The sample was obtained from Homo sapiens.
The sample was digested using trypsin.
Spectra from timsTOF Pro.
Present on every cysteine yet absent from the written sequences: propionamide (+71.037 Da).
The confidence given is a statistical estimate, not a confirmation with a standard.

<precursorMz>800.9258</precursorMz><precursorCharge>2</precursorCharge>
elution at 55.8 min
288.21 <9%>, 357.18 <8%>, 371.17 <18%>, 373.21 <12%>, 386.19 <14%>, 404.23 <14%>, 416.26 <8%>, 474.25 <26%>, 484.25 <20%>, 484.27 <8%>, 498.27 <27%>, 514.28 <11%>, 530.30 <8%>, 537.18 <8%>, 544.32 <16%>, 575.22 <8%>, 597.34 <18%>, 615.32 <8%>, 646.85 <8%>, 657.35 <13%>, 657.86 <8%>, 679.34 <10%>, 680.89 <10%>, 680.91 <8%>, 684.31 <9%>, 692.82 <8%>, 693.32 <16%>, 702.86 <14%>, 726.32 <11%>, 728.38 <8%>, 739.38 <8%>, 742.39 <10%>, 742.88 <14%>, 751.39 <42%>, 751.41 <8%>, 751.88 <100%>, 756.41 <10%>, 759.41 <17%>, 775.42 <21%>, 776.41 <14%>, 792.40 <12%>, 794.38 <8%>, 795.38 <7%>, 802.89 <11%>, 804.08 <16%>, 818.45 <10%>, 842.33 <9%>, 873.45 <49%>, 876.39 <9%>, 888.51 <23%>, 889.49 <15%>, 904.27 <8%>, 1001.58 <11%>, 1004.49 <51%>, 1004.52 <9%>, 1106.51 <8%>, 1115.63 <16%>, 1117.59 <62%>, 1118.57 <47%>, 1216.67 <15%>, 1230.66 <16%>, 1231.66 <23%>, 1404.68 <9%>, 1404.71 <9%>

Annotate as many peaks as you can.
{"288.21": "y2+ +LR", "416.26": "y3+ +Q", "544.32": "y4+ +Q", "759.41": "y6+ +NT", "873.45": "y7+ +N", "1004.49": "y8+ +M", "1117.59": "y9+ +L", "1230.66": "y10+ +I", "1404.71": "y11+ +C", "702.86": "y11++", "751.39": "y12++ +P", "371.17": "b3+ +VPC", "484.25": "b4+ +I", "597.34": "b5+ +L", "728.38": "b6+ +M", "742.39": "y6-NH3+", "742.88": "y12-NH3++", "792.40": "prec-NH3++", "498.27": "internal-PCIL", "1231.66": "y10+ 13C"}

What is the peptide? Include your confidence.
VPCILMNNTQQLR (99%)
Probable co-eluting peptide: GISQTNLITTVTPEK/2 at m/z 801.45, with y3+ 373.21, y4+ 474.25, y7+ 775.42, y8+ 888.51, y9+ 1001.58, y10+ 1115.63